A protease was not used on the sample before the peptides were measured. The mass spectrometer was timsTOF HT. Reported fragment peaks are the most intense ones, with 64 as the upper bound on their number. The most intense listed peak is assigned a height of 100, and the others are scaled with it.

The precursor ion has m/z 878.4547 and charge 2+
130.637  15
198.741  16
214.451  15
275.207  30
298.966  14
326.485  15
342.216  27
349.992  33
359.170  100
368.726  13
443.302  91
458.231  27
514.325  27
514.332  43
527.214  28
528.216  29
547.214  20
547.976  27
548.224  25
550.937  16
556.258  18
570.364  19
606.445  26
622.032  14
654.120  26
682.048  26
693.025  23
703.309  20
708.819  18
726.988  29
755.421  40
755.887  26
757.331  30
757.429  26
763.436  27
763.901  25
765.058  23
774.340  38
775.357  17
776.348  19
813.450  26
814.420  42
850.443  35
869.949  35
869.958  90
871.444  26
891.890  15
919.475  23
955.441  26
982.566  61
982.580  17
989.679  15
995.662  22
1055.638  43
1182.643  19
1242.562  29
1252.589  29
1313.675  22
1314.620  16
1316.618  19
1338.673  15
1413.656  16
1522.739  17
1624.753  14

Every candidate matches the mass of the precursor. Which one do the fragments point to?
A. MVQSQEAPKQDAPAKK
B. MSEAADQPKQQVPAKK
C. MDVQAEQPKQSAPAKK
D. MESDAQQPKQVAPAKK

Answer: A
A count of matched b and y ions gives 10 for A, 2 for B, 5 for C and 4 for D.

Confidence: very strong, 99%
Peak identities:
- 275.21: y2
- 443.30: y4
- 514.33: y5
- 757.43: y7
- 982.57: y9
- 1182.64: y11
- 359.17: b3
- 703.31: b6
- 774.34: b7
- 1242.56: b11
- 556.26: b5-H2O
- 757.33: b7-NH3
- 869.95: precursor-NH3^2